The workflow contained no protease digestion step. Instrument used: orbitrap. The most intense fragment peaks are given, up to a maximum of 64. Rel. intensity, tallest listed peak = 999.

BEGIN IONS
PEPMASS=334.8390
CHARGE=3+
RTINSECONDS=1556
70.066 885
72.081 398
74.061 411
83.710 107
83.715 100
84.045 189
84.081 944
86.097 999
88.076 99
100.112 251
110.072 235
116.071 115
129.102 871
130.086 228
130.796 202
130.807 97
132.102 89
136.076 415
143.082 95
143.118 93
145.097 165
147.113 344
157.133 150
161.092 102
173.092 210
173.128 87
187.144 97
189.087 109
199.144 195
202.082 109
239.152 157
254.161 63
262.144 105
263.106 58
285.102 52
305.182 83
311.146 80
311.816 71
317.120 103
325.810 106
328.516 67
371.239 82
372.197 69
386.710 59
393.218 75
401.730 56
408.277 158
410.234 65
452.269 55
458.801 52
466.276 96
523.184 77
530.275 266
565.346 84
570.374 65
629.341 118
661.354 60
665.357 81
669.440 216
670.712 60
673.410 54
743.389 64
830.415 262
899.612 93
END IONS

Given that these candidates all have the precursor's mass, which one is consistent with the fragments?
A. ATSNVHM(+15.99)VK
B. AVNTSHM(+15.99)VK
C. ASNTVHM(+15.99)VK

Candidate A, ATSNVHM(+15.99)VK.

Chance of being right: 0.99
Interpreted peaks: 84.08 immonium K-NH3 | 129.10 y1-H2O | 74.06 y1^2 | 72.08 immonium V | 147.11 y1 | 530.28 y4 | 830.42 y7 | 110.07 immonium H | 130.09 y1-NH3 | 173.09 b2 | 145.10 a2 | 629.34 y5 | 466.28 y4-CH4SO | 565.35 y5-CH4SO | 393.22 y3 | 372.20 y6^2 | 743.39 y6